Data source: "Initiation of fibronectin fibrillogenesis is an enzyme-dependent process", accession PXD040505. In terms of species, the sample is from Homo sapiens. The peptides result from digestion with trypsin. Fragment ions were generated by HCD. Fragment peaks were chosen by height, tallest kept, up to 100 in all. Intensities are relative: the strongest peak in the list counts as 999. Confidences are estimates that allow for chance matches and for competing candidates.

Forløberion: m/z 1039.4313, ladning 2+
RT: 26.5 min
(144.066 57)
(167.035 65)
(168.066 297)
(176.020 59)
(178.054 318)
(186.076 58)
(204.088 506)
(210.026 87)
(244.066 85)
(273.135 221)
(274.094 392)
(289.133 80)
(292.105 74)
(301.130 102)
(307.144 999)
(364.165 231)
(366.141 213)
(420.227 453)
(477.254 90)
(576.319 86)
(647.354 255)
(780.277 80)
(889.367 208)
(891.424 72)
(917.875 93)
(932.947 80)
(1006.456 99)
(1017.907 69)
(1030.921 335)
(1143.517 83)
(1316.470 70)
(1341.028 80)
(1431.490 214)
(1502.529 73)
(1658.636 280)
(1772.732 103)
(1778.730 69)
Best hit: GWGNSD(+57.02)C(+57.02)THDEDAGVIC(+57.02)K 35%; or (+57.02)-GWGNSDC(+57.02)THDEDAGVIC(+57.02)K 20%; or GWGNSDC(+57.02)TH(+57.02)DEDAGVIC(+57.02)K 5%
Precursor neutral mass: 2076.848 Da
Annotated peaks (top candidate): 307.144 (y2+), 420.227 (y3+), 1030.921 (p-NH3++), 1658.636 (b15+), 647.354 (y6+), 273.135 (a3+), 1431.490 (b12+), 889.367 (y15++), 301.130 (b3+), 1006.456 (y9+), 917.875 (y16++), 576.319 (y5+), 1143.517 (y10+), 780.277 (b14++), 289.133 (y2-H2O+), 1502.529 (b13+), 891.424 (y8+), 1316.470 (b11+)